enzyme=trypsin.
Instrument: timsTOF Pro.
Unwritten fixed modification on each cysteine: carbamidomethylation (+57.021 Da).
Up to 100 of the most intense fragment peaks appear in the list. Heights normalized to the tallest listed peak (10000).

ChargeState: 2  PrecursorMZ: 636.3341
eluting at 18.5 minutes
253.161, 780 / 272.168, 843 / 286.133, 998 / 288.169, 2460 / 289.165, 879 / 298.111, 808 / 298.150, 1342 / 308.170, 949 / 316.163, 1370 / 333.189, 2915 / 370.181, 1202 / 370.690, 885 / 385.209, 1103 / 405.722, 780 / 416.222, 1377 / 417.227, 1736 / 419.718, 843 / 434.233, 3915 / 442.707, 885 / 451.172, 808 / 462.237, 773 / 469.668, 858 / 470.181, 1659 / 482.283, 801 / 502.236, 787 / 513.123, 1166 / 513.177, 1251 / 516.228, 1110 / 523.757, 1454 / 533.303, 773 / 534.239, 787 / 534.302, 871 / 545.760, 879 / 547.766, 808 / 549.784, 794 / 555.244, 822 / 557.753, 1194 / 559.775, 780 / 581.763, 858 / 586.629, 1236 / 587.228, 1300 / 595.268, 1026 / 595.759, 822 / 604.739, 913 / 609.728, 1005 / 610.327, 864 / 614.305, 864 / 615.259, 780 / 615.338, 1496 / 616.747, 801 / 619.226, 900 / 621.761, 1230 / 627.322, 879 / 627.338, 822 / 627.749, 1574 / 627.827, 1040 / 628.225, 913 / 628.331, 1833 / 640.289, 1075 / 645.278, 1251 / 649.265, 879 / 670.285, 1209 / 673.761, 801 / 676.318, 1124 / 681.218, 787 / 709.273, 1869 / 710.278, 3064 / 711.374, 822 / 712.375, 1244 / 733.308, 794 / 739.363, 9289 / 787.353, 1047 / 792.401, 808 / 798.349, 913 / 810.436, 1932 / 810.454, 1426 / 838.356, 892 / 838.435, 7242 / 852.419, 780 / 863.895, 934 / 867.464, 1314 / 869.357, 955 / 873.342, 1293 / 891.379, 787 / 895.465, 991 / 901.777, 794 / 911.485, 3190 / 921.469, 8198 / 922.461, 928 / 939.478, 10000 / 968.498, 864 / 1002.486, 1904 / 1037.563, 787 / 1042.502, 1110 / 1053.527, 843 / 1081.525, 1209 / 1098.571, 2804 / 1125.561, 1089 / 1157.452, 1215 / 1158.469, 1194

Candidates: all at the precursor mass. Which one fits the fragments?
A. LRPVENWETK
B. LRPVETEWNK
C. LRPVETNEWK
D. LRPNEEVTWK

Candidate D: LRPNEEVTWK. Ion types: b and y; matched: 3 for A, 2 for B, 7 for C and 10 for D.

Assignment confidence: very high
Fragment matches: 333.19 -> y2 | 434.23 -> y3 | 533.30 -> y4 | 1002.49 -> y8 | 610.33 -> b5 | 739.36 -> b6 | 370.18 -> b6^2 | 838.44 -> b7 | 419.72 -> b7^2 | 939.48 -> b8 | 1125.56 -> b9 | 316.16 -> y2-17 | 416.22 -> y3-18 | 253.16 -> b2-17 | 921.47 -> b8-18 | 922.46 -> b8-17 | 711.37 -> a6 | 810.44 -> a7 | 911.49 -> a8 | 627.34 -> parent-18^2 | 627.83 -> parent-17^2 | 470.18 -> int. PNEE